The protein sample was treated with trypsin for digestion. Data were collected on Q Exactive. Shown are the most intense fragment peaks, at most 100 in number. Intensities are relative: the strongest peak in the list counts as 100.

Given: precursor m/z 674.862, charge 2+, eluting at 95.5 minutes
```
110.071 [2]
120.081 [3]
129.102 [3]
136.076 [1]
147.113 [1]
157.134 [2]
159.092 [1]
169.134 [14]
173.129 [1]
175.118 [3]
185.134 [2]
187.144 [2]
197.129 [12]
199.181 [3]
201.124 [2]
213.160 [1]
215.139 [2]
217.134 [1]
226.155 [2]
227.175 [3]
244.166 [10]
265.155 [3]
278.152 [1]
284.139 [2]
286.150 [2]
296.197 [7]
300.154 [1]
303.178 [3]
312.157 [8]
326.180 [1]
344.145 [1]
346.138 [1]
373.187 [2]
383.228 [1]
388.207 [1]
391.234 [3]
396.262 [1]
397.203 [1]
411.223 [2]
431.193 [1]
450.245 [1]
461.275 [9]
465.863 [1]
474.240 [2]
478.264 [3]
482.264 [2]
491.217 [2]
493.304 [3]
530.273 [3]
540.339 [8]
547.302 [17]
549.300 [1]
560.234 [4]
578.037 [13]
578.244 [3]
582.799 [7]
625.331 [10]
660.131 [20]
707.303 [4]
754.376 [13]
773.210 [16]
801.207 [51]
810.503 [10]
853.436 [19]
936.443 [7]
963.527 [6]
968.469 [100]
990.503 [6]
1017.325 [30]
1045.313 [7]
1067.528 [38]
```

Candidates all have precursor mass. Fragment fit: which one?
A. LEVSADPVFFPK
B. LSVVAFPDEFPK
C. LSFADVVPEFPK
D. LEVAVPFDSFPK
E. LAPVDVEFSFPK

It's E: LAPVDVEFSFPK.

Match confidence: very strong, 99%
Peak identities:
- imm F, 120.081
- y1-H2O, 129.102
- y1, 147.113
- a2, 157.134
- y2-H2O, 226.155
- y2, 244.166
- internal-PVD, 312.157
- internal-DVE, 344.145
- y3, 391.234
- internal-PVDV, 411.223
- y4, 478.264
- y10^2+, 582.799
- y5, 625.331
- y6, 754.376
- y7, 853.436
- y8, 968.469
- y9, 1067.528